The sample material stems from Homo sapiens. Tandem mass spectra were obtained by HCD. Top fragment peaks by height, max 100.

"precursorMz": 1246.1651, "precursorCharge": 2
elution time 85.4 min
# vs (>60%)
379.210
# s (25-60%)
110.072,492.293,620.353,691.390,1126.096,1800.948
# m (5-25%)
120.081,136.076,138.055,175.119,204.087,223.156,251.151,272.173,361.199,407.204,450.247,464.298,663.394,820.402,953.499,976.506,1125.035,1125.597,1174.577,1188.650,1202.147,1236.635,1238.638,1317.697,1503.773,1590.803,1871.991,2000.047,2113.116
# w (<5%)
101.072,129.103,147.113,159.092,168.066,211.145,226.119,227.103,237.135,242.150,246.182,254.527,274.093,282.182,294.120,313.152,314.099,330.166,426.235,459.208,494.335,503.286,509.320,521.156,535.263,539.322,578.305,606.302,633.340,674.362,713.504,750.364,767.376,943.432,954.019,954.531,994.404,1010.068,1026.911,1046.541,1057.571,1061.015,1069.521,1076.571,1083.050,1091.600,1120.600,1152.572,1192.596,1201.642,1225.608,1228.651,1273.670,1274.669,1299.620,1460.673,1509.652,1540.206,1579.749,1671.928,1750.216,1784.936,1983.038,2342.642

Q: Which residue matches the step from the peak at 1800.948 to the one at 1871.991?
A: The difference is 71.043, which corresponds to alanine (A), residue mass 71.037.

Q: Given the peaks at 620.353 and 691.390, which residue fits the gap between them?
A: Delta = 71.037; match: alanine (A) (residue mass 71.037).

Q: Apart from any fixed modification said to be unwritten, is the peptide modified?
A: Modifications to report: none.

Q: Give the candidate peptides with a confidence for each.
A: LQHIQAPLSWELVRPHIYGYA, 99%

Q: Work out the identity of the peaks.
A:
ion	m/z
imm Q	101.072
imm H	110.072
imm Y	136.076
imm W	159.092
internal-PL	211.145
internal-HI-CO	223.156
b2	242.150
internal-HI	251.151
internal-APL	282.182
b3-H2O	361.199
b3	379.210
internal-HIQA	450.247
a4	464.298
b4	492.293
b5	620.353
a6	663.394
b6-NH3	674.362
b6	691.390
y7	820.402
y8	976.506
b17++	1010.068
b18++	1091.600
y19++	1125.597
y19++ isotope	1126.096
y10	1188.650
b20++	1201.642
b20++ isotope	1202.147
y11	1317.697
y12	1503.773
y13	1590.803
b14	1671.928
y15	1800.948
y16	1871.991
y17	2000.047
y18	2113.116

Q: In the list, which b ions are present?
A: b2, b3, b4, b5, b6, b14, b17, b18 and b20.

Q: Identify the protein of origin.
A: Thiol S-methyltransferase TMT1A (TMT1A, Q9H8H3), residues 222 to 242.